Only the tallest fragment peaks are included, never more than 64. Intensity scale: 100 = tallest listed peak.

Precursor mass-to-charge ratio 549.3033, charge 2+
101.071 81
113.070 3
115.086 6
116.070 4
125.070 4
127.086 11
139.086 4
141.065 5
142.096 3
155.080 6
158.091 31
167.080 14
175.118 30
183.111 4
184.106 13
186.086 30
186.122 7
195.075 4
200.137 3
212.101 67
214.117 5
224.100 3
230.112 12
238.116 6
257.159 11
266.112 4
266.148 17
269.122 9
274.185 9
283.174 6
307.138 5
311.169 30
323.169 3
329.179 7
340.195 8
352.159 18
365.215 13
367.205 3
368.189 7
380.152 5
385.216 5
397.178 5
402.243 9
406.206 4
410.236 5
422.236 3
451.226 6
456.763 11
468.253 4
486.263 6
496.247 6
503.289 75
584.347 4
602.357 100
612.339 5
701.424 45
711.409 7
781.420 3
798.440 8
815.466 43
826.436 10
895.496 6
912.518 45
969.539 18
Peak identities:
y1	175.118
y2	274.185
y3	402.243
y4	503.289
y5	602.357
y6	701.424
y7	815.466
y8	912.518
y8²⁺	456.763
y9	969.539
b2	186.086
b4	397.178
b5	496.247
y2-NH3	257.159
y3-NH3	385.216
y4-NH3	486.263
y5-H2O	584.347
y7-NH3	798.440
y8-NH3	895.496
b4-NH3	380.152
a1	101.071
a2	158.091
a5	468.253
int. GP-CO	127.086
int. GP	155.080
int. PN-CO	184.106
int. NV-CO	186.122
int. PN	212.101
int. NV	214.117
int. TQ	230.112
int. GPN	269.122
int. PNV	311.169
int. VTQ	329.179
int. GPNV	368.189
int. PNVV	410.236
Hits: {"[Carbamidomethyl]-AGPNVVTQVR": 0.85, "something else": 0.15}
Mods: carbamidomethylation on the N-terminus | Chemical formula: C46H80N16O15 | Monoisotopic mass: 1096.5989 Da | Matched intensity: 81% | Cleavages seen: 9 of 9 | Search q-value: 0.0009 | Protein match: Large ribosomal subunit protein uL3 (rplC, Q9L0E0) | Location: 33-42 | Observed mass: 1096.592 Da | Order not shown by the fragments: none

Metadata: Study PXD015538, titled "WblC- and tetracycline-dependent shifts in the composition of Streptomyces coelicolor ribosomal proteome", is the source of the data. Source species: Streptomyces coelicolor A3(2). Sample details: strain: A3(2); material: 70S ribosome fraction; genotype: wild type; treatment: untreated. The peptides come from proteins digested with trypsin. Instrument: Q Exactive (fragmentation by HCD).